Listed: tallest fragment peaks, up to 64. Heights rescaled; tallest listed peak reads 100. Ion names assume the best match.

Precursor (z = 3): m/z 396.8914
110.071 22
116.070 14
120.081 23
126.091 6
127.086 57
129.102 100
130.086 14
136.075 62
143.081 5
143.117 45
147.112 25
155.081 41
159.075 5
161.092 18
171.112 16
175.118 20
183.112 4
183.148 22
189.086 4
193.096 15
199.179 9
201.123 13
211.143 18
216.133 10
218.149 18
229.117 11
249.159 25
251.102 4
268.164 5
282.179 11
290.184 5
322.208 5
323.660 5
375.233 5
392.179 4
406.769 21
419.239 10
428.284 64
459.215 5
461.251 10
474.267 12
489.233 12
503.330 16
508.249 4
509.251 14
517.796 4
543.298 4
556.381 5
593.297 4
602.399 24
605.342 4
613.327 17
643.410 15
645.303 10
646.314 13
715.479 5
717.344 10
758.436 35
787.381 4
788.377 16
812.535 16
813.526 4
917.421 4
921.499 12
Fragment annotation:
  147.112 y1+ +K
  218.149 y2+ +A
  428.284 y4+ +PL
  556.381 y5+ +K
  643.410 y6+ +S
  322.208 y6++
  758.436 y7+ +D
  921.499 y8+ +Y
  461.251 y8++
  517.796 y9++ +L
  155.081 b2+ +GP
  268.164 b3+ +L
  129.102 y1-H2O+
  130.086 y1-NH3+
  201.123 y2-NH3+
  127.086 a2+
  282.179 int PLA
  392.179 int LYD
  489.233 int PLYD
  136.075 immonium Y
Proposed sequence: GPLYDSKPLAK
Match confidence: 99%
Theoretical neutral mass: 1187.6550 Da; Backbone bonds with an ion: 8 of 10; Protein match: cGAMP-activated phospholipase (capV, Q9KVG8); Protein positions: 113-123; Organism: Vibrio cholerae; Neutral mass: 1187.652 Da; Order not fixed by the main ion series: G1-P2, P8-L9

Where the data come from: The sample comes from Vibrio cholerae O1 biovar El Tor str. N16961. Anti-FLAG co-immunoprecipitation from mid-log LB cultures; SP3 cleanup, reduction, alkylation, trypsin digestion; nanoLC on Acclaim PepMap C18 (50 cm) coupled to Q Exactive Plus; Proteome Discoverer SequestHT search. The sample: material: cell lysate immunoprecipitate; genotype: wild type with SPA-tagged vcdP over-expression plasmid; treatment: anti-FLAG pull-down; medium: LB; time: mid-log phase. Enzyme: trypsin. Run on Q Exactive Plus, fragmented with HCD.